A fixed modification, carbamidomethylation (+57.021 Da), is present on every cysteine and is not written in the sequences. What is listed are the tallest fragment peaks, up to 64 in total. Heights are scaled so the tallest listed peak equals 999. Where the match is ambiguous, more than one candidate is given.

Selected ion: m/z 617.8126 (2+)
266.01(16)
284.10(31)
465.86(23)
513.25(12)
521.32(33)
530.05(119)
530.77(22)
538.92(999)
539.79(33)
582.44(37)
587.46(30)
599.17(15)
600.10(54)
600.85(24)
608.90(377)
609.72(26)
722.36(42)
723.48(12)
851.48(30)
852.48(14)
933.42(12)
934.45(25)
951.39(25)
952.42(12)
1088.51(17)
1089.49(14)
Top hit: ASPQENGPAVHK (very high)
Elemental formula: C52H83N17O18; Error: +0.4 ppm; Matched intensity: 86%; Cleavages seen: 6 of 11; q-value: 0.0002; From protein: Protein PRRC2B (PRRC2B, Q5JSZ5); Species: Homo sapiens; Measured neutral mass: 1233.611 Da
Assigned peaks: 284.10: y2+; 722.36: y7+; 851.48: y8+; 538.92: y10++; 582.44: y11++; 513.25: b5+; 951.39: b10+; 1088.51: b11+; 530.05: y10-H2O++; 933.42: b10-H2O+; 934.45: b10-NH3+; 608.90: parent-H2O++; 723.48: y7+ isotope; 952.42: b10+ isotope; 1089.49: b11+ isotope

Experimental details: The biological source of the sample is Homo sapiens. Recorded for this sample: strain: MCF-7; material: cells; extract: immunoprecipitate, in-gel trypsin digest. The sample was digested using trypsin. Expect fragment mass errors of up to 0.5 m/z.